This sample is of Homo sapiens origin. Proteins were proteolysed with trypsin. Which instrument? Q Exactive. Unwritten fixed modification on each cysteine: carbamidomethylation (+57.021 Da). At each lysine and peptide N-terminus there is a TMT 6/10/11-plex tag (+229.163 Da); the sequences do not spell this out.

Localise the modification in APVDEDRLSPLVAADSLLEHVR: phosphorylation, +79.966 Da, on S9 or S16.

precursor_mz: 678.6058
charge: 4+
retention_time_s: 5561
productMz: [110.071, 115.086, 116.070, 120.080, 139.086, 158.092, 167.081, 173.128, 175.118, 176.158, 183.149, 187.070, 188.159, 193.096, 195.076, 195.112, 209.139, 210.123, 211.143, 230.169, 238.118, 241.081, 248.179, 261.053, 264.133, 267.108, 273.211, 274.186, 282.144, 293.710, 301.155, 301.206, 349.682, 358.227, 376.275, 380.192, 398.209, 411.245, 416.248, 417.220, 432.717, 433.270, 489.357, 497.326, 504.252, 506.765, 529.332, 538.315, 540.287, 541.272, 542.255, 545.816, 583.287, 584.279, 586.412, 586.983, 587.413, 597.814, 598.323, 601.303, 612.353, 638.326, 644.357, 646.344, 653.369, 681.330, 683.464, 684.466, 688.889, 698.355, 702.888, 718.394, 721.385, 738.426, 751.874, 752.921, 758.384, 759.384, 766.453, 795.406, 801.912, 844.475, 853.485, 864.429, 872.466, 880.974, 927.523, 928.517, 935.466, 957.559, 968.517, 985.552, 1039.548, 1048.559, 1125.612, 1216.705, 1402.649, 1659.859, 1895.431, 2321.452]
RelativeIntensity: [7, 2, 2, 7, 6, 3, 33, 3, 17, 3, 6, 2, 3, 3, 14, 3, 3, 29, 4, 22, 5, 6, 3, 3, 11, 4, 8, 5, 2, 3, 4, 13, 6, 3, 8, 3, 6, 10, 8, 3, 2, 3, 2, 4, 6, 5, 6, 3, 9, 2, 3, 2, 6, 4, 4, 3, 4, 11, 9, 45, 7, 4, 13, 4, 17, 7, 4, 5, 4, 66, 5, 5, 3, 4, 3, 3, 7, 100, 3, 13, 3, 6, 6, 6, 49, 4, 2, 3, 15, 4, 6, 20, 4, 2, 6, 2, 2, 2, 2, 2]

Modified at S9: APVDEDRLS[Phospho]PLVAADSLLEHVR. Judged by y7 at 853.485, y8 at 968.517 and y9 at 1039.548, the fit is to S9 and not to S16.

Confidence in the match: 99%
Fragment ions:
| m/z | ion |
|---|---|
| 110.07 | Imm-H |
| 158.09 | y1-NH3 |
| 175.12 | y1 |
| 230.17 | intact tag |
| 273.21 | a1 |
| 274.19 | y2 |
| 301.21 | b1 |
| 411.25 | y3 |
| 497.33 | b3 |
| 506.77 | b7++ |
| 540.29 | y4 |
| 597.81 | b9-H3PO4++ |
| 612.35 | b4 |
| 646.34 | b10-H3PO4++ |
| 653.37 | y5 |
| 702.89 | b11-H3PO4++ |
| 751.87 | b11++ |
| 766.45 | y6 |
| 853.49 | y7 |
| 880.97 | b15-H3PO4++ |
| 968.52 | y8 |
| 1039.55 | y9 |
| 1125.61 | b8 |